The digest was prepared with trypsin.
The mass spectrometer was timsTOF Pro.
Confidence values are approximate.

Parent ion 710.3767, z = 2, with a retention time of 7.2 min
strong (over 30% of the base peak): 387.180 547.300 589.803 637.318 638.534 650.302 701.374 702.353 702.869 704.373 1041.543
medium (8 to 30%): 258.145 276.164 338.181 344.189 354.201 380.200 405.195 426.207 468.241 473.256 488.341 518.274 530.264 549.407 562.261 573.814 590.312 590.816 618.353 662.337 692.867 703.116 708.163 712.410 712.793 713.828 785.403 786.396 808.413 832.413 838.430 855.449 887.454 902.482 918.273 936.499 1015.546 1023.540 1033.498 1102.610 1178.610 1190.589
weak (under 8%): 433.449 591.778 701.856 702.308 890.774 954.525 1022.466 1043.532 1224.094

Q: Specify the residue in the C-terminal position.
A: Residue: lysine (K).

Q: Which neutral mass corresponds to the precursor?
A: The expression (m/z − 1.00728) × 2 evaluates to 1418.739 Da.

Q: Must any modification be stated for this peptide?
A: No modification to report.

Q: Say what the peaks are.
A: 405.195 y3 +EEK, 518.274 y4 +I, 855.449 y7 +THV, 954.525 y8 +V, 1041.543 y9 +S, 1178.610 y10 +H, 589.803 y10^2+, 902.482 b8, 1015.546 b9 +I, 637.318 b11^2+ +EE, 258.145 y2-18, 387.180 y3-18, 838.430 y7-17, 936.499 y8-18, 1023.540 y9-18, 547.300 b5-18, 785.403 b7-18, 786.396 b7-17, 701.374 prec-18^2+, 701.856 prec-17^2+, 338.181 internal LHS

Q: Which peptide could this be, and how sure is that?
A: QLHSVTHVIEEK - firm, 99%